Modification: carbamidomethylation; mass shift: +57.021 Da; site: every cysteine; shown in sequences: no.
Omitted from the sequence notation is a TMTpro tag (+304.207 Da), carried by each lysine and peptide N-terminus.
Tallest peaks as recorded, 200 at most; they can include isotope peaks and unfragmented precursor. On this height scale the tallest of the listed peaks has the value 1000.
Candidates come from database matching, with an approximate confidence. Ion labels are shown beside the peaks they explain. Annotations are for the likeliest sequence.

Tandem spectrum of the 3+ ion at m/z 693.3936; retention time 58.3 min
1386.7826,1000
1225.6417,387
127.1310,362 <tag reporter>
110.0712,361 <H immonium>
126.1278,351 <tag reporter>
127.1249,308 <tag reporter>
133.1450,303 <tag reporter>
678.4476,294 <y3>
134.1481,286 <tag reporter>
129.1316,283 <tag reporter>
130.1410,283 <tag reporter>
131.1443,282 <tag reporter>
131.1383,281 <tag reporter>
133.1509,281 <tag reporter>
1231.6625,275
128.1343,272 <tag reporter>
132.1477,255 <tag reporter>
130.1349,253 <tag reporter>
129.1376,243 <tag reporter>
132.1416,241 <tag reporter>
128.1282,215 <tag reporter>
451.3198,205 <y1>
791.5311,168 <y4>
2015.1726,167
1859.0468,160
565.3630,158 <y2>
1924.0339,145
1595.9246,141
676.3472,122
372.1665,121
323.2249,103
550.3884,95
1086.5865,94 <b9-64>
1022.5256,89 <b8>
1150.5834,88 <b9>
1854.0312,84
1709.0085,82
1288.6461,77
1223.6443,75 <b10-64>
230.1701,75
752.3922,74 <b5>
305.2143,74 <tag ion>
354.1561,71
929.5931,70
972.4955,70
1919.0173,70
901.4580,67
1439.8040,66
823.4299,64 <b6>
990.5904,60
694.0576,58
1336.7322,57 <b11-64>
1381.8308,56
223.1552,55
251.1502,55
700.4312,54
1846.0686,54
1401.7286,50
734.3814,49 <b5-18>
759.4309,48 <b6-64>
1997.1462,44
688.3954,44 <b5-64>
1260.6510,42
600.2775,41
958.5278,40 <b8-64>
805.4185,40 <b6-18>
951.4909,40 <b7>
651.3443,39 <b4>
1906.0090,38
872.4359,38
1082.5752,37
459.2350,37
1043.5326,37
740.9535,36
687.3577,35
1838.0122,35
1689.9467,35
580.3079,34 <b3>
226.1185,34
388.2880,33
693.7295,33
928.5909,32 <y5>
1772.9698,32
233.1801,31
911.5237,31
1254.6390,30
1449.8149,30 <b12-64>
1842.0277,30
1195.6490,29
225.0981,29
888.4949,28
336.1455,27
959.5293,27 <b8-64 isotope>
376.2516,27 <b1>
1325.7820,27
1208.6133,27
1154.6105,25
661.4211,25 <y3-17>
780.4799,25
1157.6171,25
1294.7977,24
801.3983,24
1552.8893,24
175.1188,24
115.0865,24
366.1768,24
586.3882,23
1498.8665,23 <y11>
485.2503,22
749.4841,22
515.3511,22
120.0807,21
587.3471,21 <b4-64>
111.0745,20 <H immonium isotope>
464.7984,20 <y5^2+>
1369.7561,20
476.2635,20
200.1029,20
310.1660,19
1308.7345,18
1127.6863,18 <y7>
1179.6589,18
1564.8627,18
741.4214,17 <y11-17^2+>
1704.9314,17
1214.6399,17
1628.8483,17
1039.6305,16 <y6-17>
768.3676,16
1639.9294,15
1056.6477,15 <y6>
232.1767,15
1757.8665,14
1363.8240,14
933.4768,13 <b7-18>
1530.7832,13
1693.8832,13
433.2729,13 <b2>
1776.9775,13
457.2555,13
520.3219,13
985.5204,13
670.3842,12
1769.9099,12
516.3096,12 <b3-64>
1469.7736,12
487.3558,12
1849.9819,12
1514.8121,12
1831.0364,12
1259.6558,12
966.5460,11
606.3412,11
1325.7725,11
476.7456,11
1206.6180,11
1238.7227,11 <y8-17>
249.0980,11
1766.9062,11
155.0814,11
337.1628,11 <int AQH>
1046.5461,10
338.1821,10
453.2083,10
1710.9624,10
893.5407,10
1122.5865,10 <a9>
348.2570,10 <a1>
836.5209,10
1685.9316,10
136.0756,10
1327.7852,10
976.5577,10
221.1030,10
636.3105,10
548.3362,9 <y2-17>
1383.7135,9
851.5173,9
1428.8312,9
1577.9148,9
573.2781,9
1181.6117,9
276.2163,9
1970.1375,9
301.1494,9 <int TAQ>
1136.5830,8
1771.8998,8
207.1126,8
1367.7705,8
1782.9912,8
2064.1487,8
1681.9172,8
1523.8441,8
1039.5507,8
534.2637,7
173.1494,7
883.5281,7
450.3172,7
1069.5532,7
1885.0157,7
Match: AGM(+15.99)ATAQAQHLLNK (firm, 99%)
Theoretical neutral mass: 2077.1599 Da; Bonds covered: 13 of 13; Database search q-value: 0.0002; Species: Rattus norvegicus

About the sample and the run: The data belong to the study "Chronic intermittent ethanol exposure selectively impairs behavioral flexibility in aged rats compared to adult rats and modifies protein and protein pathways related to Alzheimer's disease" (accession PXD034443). organism=Rattus norvegicus. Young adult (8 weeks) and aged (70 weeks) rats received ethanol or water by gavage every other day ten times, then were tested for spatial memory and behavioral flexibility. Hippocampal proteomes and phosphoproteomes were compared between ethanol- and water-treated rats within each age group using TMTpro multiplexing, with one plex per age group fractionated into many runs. Experimental condition: material: hippocampus; time: young adult (8 weeks old at start); tmt mix: ethanol gavage and water gavage rats; fraction: 8. Digestion enzyme: trypsin. The peptides were measured on Q Exactive HF.